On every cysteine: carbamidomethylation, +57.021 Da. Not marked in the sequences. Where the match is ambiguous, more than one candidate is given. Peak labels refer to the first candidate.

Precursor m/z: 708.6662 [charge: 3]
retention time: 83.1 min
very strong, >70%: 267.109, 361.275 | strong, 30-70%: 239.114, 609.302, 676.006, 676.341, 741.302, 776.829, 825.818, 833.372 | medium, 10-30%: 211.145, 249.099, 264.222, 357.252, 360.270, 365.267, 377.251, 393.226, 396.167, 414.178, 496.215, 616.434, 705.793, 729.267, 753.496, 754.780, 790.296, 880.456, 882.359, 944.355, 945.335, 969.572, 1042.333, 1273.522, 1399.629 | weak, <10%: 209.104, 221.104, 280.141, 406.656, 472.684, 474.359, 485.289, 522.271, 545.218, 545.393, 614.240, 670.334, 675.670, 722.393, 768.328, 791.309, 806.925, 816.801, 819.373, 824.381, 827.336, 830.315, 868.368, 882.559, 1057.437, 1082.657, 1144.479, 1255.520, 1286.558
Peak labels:
mz,ion
267.109,b2
361.275,y3
776.829,b14-H3PO4²⁺
676.341,p-H3PO4³⁺ iso1
825.818,b14²⁺
239.114,a2
833.372,b15-H3PO4²⁺
676.006,p-H3PO4³⁺
969.572,y9
944.355,b8-H3PO4
249.099,b2-H2O
790.296,b13²⁺
705.793,b12-H3PO4²⁺
396.167,b3-H2O
882.359,b15²⁺
211.145,internal IP
377.251,y7²⁺
753.496,y7
264.222,y2
729.267,b6-H3PO4
616.434,y6
414.178,b3
754.780,b12²⁺
880.456,y16-H3PO4²⁺
1042.333,b8
1273.522,b11-H3PO4
393.226,internal HAAI
1057.437,b9-H3PO4
545.218,b4
474.359,y4
485.289,y9²⁺
545.393,y5
806.925,y15-H3PO4²⁺
280.141,internal HAA
614.240,b5-H3PO4
1144.479,b10-H3PO4
209.104,internal HA
830.315,b7-H3PO4
472.684,b8-H3PO4²⁺
1082.657,y10
Assignment: HEFMS[Phospho]DTNLSEHAAIPLK[Label:2H(4)] (prob. 0.80) or HEFMSDT[Phospho]NLSEHAAIPLK[Label:2H(4)] (prob. 0.15)
The fragments leave the site open.
Organism: Homo sapiens | Measured neutral mass: 2122.977 Da

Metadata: The sample originates from Homo sapiens. Sample details: strain: Jurkat (CD22BBz CAR clone) co-incubated with NALM6; material: cells; time: 15 min co-incubation; extract: phosphopeptides (TiO2 and Fe-NTA enrichment); fraction: high pH fraction 11. For digestion, trypsin was used. Spectra from Q Exactive HF-X, fragmentation method HCD.